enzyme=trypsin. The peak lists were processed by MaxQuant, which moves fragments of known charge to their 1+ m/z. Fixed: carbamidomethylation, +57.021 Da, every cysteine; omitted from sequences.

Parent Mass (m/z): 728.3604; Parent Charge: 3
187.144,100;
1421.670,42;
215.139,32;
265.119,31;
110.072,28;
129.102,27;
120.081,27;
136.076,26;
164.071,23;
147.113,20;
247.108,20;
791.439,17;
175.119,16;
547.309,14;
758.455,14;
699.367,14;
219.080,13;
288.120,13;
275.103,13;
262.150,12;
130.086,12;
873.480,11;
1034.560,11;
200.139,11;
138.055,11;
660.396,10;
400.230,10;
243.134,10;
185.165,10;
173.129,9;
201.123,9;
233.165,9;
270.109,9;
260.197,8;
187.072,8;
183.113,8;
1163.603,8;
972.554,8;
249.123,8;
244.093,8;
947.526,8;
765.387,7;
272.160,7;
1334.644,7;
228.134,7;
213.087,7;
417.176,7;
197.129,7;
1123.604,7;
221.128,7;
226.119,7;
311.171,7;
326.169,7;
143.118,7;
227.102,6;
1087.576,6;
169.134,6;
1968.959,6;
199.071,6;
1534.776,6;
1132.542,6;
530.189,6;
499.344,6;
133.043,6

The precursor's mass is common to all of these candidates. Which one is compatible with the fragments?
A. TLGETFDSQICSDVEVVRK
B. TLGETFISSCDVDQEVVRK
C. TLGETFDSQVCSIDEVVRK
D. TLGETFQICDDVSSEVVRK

TLGETFISSCDVDQEVVRK, candidate B. Matched b and y ions by option: 5 for A, 11 for B, 5 for C and 5 for D.

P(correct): 99%
Ions assigned: 120.081 is F immonium, 129.102 is y1-H2O, 130.086 is y1-NH3, 133.043 is C(cam) immonium, 147.113 is y1, 187.144 is a2, 197.129 is b2-H2O, 215.139 is b2, 270.109 is int. GET-H2O, 272.160 is b3, 288.120 is int. GET, 758.455 is y6, 873.480 is y7, 972.554 is y8, 1087.576 is y9, 1334.644 is y11, 1421.670 is y12, 1534.776 is y13, 1968.959 is y17